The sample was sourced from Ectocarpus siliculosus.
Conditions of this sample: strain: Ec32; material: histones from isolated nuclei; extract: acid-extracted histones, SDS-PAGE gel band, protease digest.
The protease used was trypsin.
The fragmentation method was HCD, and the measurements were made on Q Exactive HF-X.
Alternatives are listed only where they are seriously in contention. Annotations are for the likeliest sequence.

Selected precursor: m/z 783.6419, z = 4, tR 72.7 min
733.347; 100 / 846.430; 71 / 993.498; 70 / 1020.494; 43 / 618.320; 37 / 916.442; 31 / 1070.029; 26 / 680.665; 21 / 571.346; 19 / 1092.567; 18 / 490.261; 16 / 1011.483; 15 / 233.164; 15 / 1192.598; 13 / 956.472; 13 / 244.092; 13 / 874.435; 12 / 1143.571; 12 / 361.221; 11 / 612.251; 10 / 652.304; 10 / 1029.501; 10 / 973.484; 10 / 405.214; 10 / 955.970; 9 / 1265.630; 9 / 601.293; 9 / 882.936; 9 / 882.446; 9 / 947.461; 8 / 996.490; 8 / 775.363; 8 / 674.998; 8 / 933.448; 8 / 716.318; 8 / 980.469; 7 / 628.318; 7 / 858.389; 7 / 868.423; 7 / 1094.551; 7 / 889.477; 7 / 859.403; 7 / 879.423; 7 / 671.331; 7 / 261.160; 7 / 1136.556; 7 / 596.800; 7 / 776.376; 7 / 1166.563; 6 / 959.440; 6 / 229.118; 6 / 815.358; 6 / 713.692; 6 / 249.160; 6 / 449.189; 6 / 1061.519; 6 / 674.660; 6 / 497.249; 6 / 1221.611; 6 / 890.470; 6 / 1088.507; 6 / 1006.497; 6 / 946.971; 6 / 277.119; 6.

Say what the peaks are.
361.22 (y3) | 490.26 (y4) | 618.32 (y5) | 733.35 (y6) | 846.43 (y7) | 993.50 (y8) | 497.25 (y8^2) | 1092.57 (y9) | 1221.61 (y10) | 244.09 (b2) | 652.30 (b6) | 1029.50 (b9) | 1166.56 (b10) | 1265.63 (b11) | 882.45 (b16^2) | 955.97 (b17^2) | 1020.49 (b18^2) | 680.67 (b18^3) | 1070.03 (b19^2) | 713.69 (b19^3) | 1143.57 (b20^2) | 601.29 (y5-NH3) | 716.32 (y6-NH3) | 1011.48 (b9-H2O) | 946.97 (b17-H2O^2) | 947.46 (b17-NH3^2) | 1061.52 (b19-NH3^2) | 229.12 (int EV) | 233.16 (int FI-CO) | 261.16 (int FI) | 277.12 (int FE) | 956.47 (b17^2 iso1)

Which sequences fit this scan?
DQASHLYTLHVKPDGTFEVFIDQESVR
Estimated confidence: 0.99
Competing matches: none found